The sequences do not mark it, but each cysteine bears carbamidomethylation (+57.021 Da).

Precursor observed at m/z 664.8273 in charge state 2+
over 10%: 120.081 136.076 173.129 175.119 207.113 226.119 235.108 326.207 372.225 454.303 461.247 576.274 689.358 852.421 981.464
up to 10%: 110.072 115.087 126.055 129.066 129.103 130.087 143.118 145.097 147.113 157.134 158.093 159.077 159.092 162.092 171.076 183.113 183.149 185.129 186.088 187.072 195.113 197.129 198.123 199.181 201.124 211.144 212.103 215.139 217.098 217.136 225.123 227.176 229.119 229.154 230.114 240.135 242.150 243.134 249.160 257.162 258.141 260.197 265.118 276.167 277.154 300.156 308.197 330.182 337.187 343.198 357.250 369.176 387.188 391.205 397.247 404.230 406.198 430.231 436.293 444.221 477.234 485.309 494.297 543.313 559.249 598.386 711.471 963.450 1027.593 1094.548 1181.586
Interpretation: FSIEYLN(+0.98)GQTR 0.99
PTMs: deamidation on N7
Theoretical neutral mass: 1327.6408 Da
Precursor error: -0.6 ppm
Share of listed intensity explained: 38%
Backbone bonds with an ion: 10 of 10
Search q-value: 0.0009
Order taken from the database: none
Ion assignments:
ion	m/z
y1 +R	175.12
y2 +T	276.17
y3 +Q	404.23
y4 +G	461.25
y5 +N(+0.98)	576.27
y6 +L	689.36
y7 +Y	852.42
y8 +E	981.46
y9 +I	1094.55
y10 +S	1181.59
b2 +FS	235.11
b4 +IE	477.23
y1-NH3	158.09
y4-NH3	444.22
y5-NH3	559.25
y8-H2O	963.45
b2-H2O	217.10
b3-H2O	330.18
a2	207.11
int IEY	406.20
imm F	120.08
imm Y	136.08

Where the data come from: Species listed for the study: Spodoptera frugiperda and Trichoplusia ni. Recorded for this sample: strain: Sf21; material: cells; extract: tryptic peptides, high pH reversed-phase prefractionated; method: MaxQuant Andromeda peak list, HCD FTMS. The digestion used trypsin. These are deconvoluted peaks, so an ion of higher charge, the precursor included, can appear at its 1+ m/z.